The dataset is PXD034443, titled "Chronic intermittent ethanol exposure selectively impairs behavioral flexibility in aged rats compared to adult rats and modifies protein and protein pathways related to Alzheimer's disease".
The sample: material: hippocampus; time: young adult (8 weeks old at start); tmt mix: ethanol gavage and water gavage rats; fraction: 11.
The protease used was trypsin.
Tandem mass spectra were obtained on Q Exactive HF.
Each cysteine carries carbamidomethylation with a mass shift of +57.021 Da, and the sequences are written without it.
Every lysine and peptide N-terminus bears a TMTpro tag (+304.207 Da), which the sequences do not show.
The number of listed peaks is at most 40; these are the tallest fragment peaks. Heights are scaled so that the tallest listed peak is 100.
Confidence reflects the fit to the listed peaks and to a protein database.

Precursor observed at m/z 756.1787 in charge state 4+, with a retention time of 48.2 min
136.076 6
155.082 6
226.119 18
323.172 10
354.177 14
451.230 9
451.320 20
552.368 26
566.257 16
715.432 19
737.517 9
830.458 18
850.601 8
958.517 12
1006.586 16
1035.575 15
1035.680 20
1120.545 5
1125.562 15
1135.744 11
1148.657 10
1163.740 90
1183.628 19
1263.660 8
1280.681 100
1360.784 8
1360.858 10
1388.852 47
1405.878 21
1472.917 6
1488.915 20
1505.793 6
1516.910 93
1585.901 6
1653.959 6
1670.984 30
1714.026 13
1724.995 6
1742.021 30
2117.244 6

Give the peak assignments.
- y1 +K, 451.320
- y2 +T, 552.368
- y3 +Y, 715.432
- y4 +D, 830.458
- y5 +Q, 958.517
- y7 +PQ, 1183.628
- y8 +P, 1280.681
- y11 +PGA, 1505.793
- b1 +K, 737.517
- b2 +I, 850.601
- b4 +GQ, 1035.680
- b5 +Q, 1163.740
- b7 +PQ, 1388.852
- b8 +Q, 1516.910
- b10 +PG, 1670.984
- b11 +A, 1742.021
- y8-NH3, 1263.660
- b10-NH3, 1653.959
- b11-NH3, 1724.995
- a5, 1135.744
- a7, 1360.858
- a8, 1488.915
- a11, 1714.026
- int(PG), 155.082
- int(QP), 226.119
- int(PPQ), 323.172
- int(QQP), 354.177
- int(PQQP), 451.230
- int(PPQQD), 566.257
- imm. Y, 136.076

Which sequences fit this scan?
KIGQQPQQPGAPPQQDYTK (prob. 99%)

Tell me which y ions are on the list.
y1, y2, y3, y4, y5, y7, y8 and y11.